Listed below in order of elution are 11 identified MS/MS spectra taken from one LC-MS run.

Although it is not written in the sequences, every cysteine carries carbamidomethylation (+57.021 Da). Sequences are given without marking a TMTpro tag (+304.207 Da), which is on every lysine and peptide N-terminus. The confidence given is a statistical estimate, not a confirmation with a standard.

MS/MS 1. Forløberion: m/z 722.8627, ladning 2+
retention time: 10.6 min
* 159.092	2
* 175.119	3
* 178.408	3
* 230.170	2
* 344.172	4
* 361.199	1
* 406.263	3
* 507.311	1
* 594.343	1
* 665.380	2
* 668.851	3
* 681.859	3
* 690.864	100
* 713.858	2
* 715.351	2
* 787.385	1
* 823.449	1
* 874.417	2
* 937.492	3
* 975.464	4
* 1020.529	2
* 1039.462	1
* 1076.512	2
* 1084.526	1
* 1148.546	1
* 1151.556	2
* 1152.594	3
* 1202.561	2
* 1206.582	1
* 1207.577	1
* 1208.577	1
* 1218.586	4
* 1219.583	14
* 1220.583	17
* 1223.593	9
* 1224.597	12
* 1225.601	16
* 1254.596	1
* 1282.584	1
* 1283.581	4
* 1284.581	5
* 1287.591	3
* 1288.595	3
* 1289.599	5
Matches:
1. TTSAGTGGM[Oxidation]WR, strong, 90%
Modified residues: oxidation on M9; Cleavages seen: 8 of 10
Peak identities:
690.864	prec-CH4SO(2+)
975.464	y10-CH4SO
344.172	y2-NH3
406.263	b1
937.492	b8
175.119	y1
1020.529	b9-CH4SO
665.380	b4
713.858	prec-H2O(2+)
159.092	imm(W)
874.417	y9-CH4SO
361.199	y2
1084.526	b9
594.343	b3
1039.462	y10
823.449	b6
787.385	y8-CH4SO
507.311	b2

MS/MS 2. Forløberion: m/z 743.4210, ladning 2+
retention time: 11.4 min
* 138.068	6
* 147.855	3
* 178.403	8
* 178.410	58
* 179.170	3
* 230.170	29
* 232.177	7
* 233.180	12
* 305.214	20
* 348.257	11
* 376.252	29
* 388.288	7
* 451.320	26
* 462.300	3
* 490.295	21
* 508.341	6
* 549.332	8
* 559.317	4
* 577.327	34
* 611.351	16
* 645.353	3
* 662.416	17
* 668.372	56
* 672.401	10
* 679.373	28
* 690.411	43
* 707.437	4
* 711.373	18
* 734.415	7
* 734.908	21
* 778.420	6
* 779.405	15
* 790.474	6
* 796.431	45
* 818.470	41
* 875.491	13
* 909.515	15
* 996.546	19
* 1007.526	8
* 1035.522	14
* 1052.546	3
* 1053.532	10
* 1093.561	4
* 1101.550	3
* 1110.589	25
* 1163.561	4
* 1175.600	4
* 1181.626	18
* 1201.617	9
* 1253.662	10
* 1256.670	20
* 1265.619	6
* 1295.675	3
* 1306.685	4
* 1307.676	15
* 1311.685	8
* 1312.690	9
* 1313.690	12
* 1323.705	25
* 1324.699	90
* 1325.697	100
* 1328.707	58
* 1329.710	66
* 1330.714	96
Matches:
1. ANSIQGCK, very strong, 99%
Modified residues: only the fixed ones; Cleavages seen: 7 of 7
Peak identities:
668.372	y3
796.431	y4
690.411	b4
818.470	b5
577.327	b3
376.252	b1
451.320	y1
1110.589	y7
490.295	b2
734.908	prec-NH3(2+)
305.214	intact tag
996.546	y6
662.416	a4
611.351	y2
779.405	y4-NH3
909.515	y5
1035.522	b7
875.491	b6
348.257	a1
672.401	b4-H2O
1007.526	a7
549.332	a3
734.415	prec-H2O(2+)
778.420	y4-H2O
790.474	a5
559.317	b3-H2O
1093.561	y7-NH3
462.300	a2

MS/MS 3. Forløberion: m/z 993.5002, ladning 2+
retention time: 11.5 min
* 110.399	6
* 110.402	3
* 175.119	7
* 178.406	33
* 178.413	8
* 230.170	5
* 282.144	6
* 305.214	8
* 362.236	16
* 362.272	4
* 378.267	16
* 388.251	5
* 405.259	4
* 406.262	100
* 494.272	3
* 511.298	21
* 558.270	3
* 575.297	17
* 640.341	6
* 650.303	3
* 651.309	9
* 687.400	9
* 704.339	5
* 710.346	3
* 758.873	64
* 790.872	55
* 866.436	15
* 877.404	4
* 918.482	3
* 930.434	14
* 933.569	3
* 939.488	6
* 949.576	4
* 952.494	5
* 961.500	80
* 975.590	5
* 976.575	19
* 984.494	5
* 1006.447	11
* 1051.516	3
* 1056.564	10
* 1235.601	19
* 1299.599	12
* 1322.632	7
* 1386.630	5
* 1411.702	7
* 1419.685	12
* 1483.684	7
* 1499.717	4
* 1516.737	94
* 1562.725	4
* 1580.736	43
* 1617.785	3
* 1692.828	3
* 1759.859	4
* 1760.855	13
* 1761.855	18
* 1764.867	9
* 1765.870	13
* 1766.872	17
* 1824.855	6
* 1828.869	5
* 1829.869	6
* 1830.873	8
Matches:
1. TPPSPSGQPEEPGM[Oxidation]VR, very strong, 99%
Modified residues: oxidation on M14; Cleavages seen: 8 of 15
Peak identities:
406.262	b1
1516.737	y15-CH4SO
961.500	prec-CH4SO(2+)
758.873	y15-CH4SO(2+)
790.872	y15(2+)
1580.736	y15
511.298	y5-CH4SO
1235.601	y12-CH4SO
575.297	y5
378.267	a1
866.436	y8-CH4SO
930.434	y8
1419.685	y14-CH4SO
1299.599	y12
1056.564	b8
687.400	b4
305.214	intact tag
175.119	y1
1322.632	y13-CH4SO
1483.684	y14
1411.702	b11
640.341	y6-CH4SO
282.144	int(PPS)
1386.630	y13
704.339	y6
984.494	prec-H2O(2+)
1562.725	y15-H2O
1051.516	y10-CH4SO
650.303	y12(2+)

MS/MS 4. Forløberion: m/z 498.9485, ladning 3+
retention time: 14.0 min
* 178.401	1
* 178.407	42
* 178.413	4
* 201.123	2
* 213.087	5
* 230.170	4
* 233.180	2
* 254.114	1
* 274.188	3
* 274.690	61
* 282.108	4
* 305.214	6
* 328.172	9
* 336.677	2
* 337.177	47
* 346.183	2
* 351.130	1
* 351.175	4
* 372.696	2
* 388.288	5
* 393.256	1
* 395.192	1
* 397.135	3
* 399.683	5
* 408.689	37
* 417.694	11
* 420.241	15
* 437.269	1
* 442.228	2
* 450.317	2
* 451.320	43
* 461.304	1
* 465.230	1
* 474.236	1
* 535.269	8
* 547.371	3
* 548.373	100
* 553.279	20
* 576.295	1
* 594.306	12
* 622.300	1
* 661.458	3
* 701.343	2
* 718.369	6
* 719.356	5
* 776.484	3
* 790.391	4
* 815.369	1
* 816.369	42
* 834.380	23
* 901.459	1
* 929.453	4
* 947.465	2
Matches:
1. DDSPDLPK, very strong, 99%
Modified residues: only the fixed ones; Cleavages seen: 7 of 7
Peak identities:
548.373	y2
274.690	y2(2+)
451.320	y1
816.369	b5-H2O
834.380	b5
420.241	b1
594.306	a3
535.269	b2
305.214	intact tag
213.087	int(PD)
719.356	b4
929.453	b6-H2O
661.458	y3
776.484	y4
947.465	b6
701.343	b4-H2O
437.269	y5(2+)
622.300	b3

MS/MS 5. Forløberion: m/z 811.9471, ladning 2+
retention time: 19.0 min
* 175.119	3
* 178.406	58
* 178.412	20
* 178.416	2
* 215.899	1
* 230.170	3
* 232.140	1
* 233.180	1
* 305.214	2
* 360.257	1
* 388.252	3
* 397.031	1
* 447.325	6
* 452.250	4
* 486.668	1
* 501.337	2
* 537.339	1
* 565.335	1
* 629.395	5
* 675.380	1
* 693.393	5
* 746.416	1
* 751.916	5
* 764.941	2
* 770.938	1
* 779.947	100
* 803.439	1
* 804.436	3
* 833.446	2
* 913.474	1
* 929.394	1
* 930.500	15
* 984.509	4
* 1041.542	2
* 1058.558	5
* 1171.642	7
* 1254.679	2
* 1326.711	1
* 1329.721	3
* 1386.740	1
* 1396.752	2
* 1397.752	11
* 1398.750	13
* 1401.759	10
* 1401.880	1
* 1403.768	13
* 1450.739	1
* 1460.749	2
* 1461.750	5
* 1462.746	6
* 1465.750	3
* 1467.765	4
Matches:
1. M[Oxidation]IQPSASGSLVGR, strong, 90%
Modified residues: oxidation on M1; Cleavages seen: 8 of 12
Peak identities:
779.947	prec-CH4SO(2+)
930.500	y10
1171.642	y12
693.393	b3
629.395	b3-CH4SO
1058.558	y11
452.250	b1
175.119	y1
501.337	b2-CH4SO
305.214	intact tag
833.446	y9
565.335	b2
675.380	y7
913.474	y10-NH3
232.140	y2
537.339	a2
803.439	prec-NH3(2+)
746.416	y8

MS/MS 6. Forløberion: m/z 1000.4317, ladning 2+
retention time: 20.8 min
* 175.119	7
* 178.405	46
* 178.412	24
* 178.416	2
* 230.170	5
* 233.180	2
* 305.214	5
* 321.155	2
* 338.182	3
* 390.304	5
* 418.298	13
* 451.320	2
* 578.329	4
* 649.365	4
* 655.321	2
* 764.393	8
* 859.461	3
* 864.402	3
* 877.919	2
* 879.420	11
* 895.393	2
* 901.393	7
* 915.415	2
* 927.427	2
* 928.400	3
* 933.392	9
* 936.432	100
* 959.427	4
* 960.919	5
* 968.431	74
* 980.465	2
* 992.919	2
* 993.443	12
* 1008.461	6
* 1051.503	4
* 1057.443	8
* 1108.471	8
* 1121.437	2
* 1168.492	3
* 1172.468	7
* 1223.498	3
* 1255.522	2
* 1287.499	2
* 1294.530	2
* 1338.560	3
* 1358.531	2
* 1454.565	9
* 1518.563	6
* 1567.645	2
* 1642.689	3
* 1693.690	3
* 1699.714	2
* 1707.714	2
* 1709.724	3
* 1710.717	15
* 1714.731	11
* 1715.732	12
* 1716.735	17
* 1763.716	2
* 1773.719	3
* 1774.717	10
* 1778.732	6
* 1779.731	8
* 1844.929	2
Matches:
1. LCADDECSM[Oxidation]LM[Oxidation]YR, strong, 90%
Modified residues: oxidation on M9 and oxidation on M11; Cleavages seen: 10 of 12
Peak identities:
968.431	prec-CH4SO(2+)
418.298	b1
879.420	b5
764.393	b4
1057.443	y8-CH4SO
1172.468	y9-CH4SO
175.119	y1
1008.461	b6
1518.563	y12-CH4SO
390.304	a1
305.214	intact tag
578.329	b2
649.365	b3
1168.492	b7
338.182	y2
928.400	y7-CH4SO
1338.560	b9-CH4SO
1358.531	y11-CH4SO
1255.522	b8
321.155	y2-NH3
980.465	a6
1121.437	y8
1287.499	y10-CH4SO

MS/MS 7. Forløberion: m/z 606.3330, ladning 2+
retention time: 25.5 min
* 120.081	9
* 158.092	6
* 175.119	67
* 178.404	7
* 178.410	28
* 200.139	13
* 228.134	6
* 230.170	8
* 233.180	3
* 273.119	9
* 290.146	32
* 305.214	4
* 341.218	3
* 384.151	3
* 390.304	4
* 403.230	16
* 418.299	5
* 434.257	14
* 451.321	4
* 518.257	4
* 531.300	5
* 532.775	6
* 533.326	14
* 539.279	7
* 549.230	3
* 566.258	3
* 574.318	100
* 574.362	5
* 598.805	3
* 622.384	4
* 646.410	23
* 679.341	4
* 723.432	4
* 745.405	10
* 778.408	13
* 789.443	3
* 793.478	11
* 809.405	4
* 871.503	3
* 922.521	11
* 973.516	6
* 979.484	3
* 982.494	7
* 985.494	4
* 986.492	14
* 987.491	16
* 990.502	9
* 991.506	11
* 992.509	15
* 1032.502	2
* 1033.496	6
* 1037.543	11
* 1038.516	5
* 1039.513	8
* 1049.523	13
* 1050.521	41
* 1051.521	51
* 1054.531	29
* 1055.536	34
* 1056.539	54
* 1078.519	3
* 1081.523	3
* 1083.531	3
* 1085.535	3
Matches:
1. EVLFEDR, very strong, 99%
Modified residues: only the fixed ones; Cleavages seen: 6 of 6
Peak identities:
175.119	y1
290.146	y2
646.410	b3
533.326	b2
434.257	b1
778.408	y6
1037.543	b6
793.478	b4
922.521	b5
273.119	y2-NH3
120.081	imm(F)
158.092	y1-NH3
679.341	y5
305.214	intact tag
549.230	y4-NH3
566.258	y4

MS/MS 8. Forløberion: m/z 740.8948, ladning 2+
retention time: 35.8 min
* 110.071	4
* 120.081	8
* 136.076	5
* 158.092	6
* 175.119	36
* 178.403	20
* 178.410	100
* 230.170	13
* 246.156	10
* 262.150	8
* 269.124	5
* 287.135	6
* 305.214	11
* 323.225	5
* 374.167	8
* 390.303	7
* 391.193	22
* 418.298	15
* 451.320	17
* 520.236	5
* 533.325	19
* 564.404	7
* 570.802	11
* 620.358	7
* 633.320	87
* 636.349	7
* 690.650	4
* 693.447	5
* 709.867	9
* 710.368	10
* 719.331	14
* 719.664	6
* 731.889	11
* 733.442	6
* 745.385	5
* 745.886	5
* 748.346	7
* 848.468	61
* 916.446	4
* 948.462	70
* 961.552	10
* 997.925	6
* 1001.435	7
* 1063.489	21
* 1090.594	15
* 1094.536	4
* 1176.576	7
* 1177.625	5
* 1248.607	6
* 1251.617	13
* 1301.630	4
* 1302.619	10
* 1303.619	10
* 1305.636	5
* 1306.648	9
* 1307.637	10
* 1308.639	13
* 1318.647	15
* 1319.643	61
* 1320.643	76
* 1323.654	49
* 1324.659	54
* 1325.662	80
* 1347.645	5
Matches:
1. LDSLDIESER, very strong, 99%
Modified residues: only the fixed ones; Cleavages seen: 9 of 9
Peak identities:
633.320	y5
948.462	y8
848.468	b5
175.119	y1
391.193	y3
1063.489	y9
533.325	b2
418.298	b1
1090.594	b7
731.889	prec-H2O(2+)
305.214	intact tag
961.552	b6
374.167	y3-NH3
748.346	y6
620.358	b3
390.303	a1
733.442	b4
158.092	y1-NH3
287.135	y2-NH3
520.236	y4
1177.625	b8

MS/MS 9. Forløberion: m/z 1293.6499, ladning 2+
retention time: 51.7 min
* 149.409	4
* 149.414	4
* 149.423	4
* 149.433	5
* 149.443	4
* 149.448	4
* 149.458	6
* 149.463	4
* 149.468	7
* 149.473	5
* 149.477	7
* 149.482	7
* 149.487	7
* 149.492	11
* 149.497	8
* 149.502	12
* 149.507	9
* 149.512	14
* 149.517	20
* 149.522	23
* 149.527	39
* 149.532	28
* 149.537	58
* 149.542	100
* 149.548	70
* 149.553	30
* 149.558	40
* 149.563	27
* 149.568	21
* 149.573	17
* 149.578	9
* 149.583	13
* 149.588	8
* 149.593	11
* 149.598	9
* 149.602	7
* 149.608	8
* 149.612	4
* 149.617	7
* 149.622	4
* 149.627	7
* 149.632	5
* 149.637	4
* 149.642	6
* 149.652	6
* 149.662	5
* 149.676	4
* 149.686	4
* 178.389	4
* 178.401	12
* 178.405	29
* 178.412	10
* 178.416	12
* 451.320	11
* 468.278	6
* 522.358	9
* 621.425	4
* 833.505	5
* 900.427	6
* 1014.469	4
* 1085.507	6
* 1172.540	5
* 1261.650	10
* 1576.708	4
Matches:
1. YTSEDNASFQEIM[Oxidation]EVAK, strong, 90%
Modified residues: oxidation on M13; Cleavages seen: 9 of 16
Peak identities:
451.320	y1
1261.650	prec-CH4SO(2+)
522.358	y2
900.427	b5
1085.507	b7
468.278	b1
1172.540	b8
833.505	y5-CH4SO
621.425	y3
1576.708	b11
1014.469	b6

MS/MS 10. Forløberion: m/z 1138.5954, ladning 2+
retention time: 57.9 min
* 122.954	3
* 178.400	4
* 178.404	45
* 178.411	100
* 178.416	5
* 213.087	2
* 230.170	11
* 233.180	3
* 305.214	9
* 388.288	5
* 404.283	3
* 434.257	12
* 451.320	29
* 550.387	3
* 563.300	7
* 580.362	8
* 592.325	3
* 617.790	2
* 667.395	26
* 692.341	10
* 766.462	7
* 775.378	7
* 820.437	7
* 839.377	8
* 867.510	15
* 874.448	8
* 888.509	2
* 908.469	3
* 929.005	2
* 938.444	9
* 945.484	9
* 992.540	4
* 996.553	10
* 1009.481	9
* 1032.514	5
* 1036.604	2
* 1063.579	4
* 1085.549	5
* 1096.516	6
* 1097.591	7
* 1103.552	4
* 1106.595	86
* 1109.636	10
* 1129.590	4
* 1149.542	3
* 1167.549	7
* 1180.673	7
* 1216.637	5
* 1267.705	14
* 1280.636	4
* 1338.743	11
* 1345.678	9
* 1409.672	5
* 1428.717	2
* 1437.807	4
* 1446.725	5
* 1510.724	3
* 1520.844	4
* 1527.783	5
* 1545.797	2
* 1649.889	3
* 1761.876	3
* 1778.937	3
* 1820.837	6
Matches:
1. EEEM[Oxidation]VASALETVSEK, very strong, 99%
Modified residues: oxidation on M4; Cleavages seen: 14 of 14
Peak identities:
1106.595	prec-CH4SO(2+)
451.320	y1
667.395	y3
867.510	y5
1267.705	y9
434.257	b1
1338.743	y10
1109.636	y7
996.553	y6
692.341	b3
305.214	intact tag
945.484	b6-CH4SO
1009.481	b6
1345.678	b10-CH4SO
938.444	b5
874.448	b5-CH4SO
580.362	y2
839.377	b4
775.378	b4-CH4SO
563.300	b2
1167.549	b8
1180.673	y8
766.462	y4
1096.516	b7
1216.637	b9-CH4SO
1409.672	b10
1032.514	b7-CH4SO
1446.725	b11-CH4SO
1520.844	y12-CH4SO
1280.636	b9
1437.807	y11
1103.552	b8-CH4SO
1129.590	prec-H2O(2+)
1510.724	b11
1778.937	y14-CH4SO
1649.889	y13-CH4SO
1761.876	b14-CH4SO
1149.542	b8-H2O
1545.797	b12-CH4SO

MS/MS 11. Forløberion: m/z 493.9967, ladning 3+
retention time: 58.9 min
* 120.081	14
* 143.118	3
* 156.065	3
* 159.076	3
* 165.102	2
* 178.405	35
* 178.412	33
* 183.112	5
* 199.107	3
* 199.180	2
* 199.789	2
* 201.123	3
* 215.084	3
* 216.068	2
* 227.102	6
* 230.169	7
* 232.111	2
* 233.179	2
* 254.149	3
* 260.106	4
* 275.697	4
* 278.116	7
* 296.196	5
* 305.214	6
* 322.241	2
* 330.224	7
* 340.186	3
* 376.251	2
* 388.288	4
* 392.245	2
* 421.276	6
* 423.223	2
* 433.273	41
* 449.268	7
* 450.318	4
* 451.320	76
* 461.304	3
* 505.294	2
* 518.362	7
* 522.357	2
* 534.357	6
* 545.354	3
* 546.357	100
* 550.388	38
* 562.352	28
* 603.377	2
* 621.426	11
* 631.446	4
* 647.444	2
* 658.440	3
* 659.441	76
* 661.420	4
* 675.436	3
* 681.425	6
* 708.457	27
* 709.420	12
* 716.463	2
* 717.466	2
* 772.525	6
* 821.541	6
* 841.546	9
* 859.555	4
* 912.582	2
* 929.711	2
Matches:
1. QLLISAVK, very strong, 99%
Modified residues: only the fixed ones; Cleavages seen: 7 of 7
Peak identities:
546.357	b2
659.441	b3
451.320	y1
433.273	b1
550.388	y2
708.457	y4
621.426	y3
841.546	b5-H2O
518.362	a2
772.525	b4
305.214	intact tag
821.541	y5
183.112	int(IS-H2O)
275.697	y2(2+)
631.446	a3
859.555	b5
201.123	int(IS)
159.076	int(SA)
912.582	b6-H2O

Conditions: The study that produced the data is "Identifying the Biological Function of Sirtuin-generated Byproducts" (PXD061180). The sample derives from Homo sapiens. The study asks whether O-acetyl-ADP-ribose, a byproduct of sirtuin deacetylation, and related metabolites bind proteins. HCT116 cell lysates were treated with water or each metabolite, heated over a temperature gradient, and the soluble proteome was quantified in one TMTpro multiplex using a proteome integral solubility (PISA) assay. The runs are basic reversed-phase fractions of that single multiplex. Recorded for this sample: strain: HCT116; material: cell lysate; extract: soluble fraction after 48-58 °C heat gradient; multiplexed treatments: water control, O-acetyl-ADP-ribose, ADP-ribose, nicotinamide, NAD, AMP (1 mM each). The proteins underwent trypsin digestion. Spectra were acquired by HCD fragmentation; the instrument was Orbitrap Fusion Lumos.